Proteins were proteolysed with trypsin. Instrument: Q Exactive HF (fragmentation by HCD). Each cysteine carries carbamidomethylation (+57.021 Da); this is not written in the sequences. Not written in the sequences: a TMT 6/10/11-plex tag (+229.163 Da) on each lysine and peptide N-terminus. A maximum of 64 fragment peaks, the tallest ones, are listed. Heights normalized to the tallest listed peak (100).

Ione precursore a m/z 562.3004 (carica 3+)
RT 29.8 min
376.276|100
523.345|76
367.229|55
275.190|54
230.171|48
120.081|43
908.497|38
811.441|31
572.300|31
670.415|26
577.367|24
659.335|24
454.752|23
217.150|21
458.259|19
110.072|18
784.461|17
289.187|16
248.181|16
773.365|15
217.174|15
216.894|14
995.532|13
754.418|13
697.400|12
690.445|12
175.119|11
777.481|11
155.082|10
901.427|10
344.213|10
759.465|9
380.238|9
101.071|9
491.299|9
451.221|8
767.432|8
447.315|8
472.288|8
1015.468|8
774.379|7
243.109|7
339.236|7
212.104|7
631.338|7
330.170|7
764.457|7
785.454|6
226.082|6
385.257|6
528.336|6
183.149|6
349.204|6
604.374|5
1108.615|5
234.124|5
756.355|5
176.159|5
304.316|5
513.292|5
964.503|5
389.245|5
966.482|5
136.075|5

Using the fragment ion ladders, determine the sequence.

For precursor m/z 562.3004 and charge 3+: neutral mass 1683.879 Da.

y ladder from the C-terminus, baseline water + proton = 19.018:
y1 376.276: +357.258 = K(+229.16)
y2 523.345: +147.069 = F
y3 670.415: +147.070 = F
y4 784.461: +114.046 = N
How far from the last y ion to MH+? 900.43 = a gap of unknown composition

Reading from the N-terminal end, the b series starts at a proton (1.007):
b1 344.213: +343.206 = N with the terminal +229.16
b2 458.259: +114.046 = N
b3 572.300: +114.041 = N
b4 659.335: +87.035 = S
b5 773.365: +114.030 = N
b6 901.427: +128.062 = Q
b7 1015.468: +114.041 = N
From the final b ion to the full peptide (MH+, water subtracted): 651.41 = a gap of unknown composition

The peptide NNNSNQNFFK is the match, with a theoretical mass of 1683.873 Da.

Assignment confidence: almost certain, 99%
Peaks accounted for:
| m/z | ion |
|---|---|
| 101.071 | imm(Q) |
| 120.081 | imm(F) |
| 230.171 | intact tag |
| 344.213 | b1 |
| 376.276 | y1 |
| 458.259 | b2 |
| 523.345 | y2 |
| 572.300 | b3 |
| 631.338 | a4 |
| 659.335 | b4 |
| 670.415 | y3 |
| 756.355 | b5-NH3 |
| 767.432 | y4-NH3 |
| 773.365 | b5 |
| 784.461 | y4 |
| 901.427 | b6 |
| 1015.468 | b7 |
Likely also present: HPLLSPGGPQSPLR [z=3] - y1 175.119, y3 385.257, y4 472.288, b3 577.367, y6 697.400, y7 754.418, b5 777.481, y8 811.441, y9 908.497, y10 995.532, y11 1108.615